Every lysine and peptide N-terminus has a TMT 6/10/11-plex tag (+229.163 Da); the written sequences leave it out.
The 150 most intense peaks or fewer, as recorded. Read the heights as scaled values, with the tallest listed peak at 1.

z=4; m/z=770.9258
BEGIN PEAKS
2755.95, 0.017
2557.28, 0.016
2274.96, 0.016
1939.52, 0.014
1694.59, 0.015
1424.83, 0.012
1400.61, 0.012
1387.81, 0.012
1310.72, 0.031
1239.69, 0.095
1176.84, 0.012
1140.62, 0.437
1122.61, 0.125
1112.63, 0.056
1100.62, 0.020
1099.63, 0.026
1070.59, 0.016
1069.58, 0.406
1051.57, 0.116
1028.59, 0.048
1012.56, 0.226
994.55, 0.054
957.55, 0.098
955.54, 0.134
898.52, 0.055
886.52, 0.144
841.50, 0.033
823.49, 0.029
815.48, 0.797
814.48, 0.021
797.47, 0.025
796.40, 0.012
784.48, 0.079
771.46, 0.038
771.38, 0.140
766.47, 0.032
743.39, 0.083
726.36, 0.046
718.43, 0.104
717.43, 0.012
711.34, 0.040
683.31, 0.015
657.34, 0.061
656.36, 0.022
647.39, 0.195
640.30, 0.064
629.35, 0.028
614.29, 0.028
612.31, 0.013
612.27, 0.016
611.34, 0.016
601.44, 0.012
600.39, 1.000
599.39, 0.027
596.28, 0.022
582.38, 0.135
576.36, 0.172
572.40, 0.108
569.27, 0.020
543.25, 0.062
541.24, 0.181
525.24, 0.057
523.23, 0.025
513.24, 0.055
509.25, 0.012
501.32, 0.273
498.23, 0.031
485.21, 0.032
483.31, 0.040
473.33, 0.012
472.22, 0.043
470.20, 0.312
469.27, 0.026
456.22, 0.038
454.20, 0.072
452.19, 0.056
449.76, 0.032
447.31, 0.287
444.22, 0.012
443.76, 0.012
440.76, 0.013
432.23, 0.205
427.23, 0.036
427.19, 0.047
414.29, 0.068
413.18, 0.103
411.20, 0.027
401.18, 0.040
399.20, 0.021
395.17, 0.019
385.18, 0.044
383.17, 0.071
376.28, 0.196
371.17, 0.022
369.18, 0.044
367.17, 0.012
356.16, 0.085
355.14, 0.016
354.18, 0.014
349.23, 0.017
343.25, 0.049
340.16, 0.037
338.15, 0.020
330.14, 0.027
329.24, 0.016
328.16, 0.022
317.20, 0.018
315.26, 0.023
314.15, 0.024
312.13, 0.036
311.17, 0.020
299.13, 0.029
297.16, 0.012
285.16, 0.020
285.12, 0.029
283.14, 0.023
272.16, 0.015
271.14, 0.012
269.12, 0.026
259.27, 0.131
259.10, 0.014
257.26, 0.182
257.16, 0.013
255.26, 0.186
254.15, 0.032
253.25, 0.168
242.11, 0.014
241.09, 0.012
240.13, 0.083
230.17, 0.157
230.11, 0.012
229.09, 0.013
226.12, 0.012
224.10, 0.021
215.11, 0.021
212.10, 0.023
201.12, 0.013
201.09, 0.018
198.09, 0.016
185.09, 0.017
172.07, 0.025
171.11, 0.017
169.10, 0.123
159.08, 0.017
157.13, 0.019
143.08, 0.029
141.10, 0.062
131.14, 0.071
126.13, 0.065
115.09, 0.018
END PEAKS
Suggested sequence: LASVPSGGGGGAVALSAASGGGAAAAAPAAEAK
Match confidence: 99%
Alternative assignments: none found
PTMs: only the fixed ones
Share of listed intensity explained: 66%
Bond coverage: 23 of 32
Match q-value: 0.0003
Protein's organism: Pisum sativum
Fragment ions: internal AA-CO (115.09) | reporter (126.13) | reporter (131.14) | internal AP-CO (141.10) | internal AA (143.08) | internal AS (159.08) | internal AP (169.10) | internal AV (171.11) | internal GGG (172.07) | internal PS (185.09) | internal LS (201.12) | internal SAA-H2O (212.10) | internal PSG-H2O (224.10) | internal GGGG (229.09) | internal SAA (230.11) | whole tag (230.17) | internal AAP (240.13) | internal PSG (242.11) | internal ALS-H2O (254.15) | internal SGGG (259.10) | internal GAAA (271.14) | internal ALS (272.16) | internal GGAV (285.16) | internal PSGG (299.13) | internal AAAP (311.17) | a1 (315.26) | b1 (343.25) | internal PSGGG (356.16) | internal PAAE (369.18) | y1 (376.28) | internal PSGGGG (413.18) | b2 (414.29) | y7 2+ (443.76) | y2 (447.31) | a3 (473.33) | b3-H2O (483.31) | b3 (501.32) | a4 (572.40) | y3 (576.36) | b4-H2O (582.38) | b4 (600.39) | y4 (647.39) | y5 (718.43) | b6-H2O (766.47) | b6 (784.48) | y6-H2O (797.47) | y6 (815.48) | b7-H2O (823.49) | b7 (841.50) | y7 (886.52) | b8 (898.52) | b9 (955.54) | y8 (957.55) | b10-H2O (994.55) | b10 (1012.56) | y9 (1028.59) | b11-H2O (1051.57) | b11 (1069.58) | b11 isotope (1070.59) | y10 (1099.63) | a12 (1112.63) | b12-H2O (1122.61) | b12 (1140.62) | b13 (1239.69) | b14 (1310.72)

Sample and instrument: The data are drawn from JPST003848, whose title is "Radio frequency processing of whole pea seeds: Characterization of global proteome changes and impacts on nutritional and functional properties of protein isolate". The sample material stems from Lathyrus oleraceus subsp. oleraceus. Recorded for this sample: material: seed protein isolate. Digestion of the proteins employed trypsin. Tandem mass spectra were obtained on Q Exactive.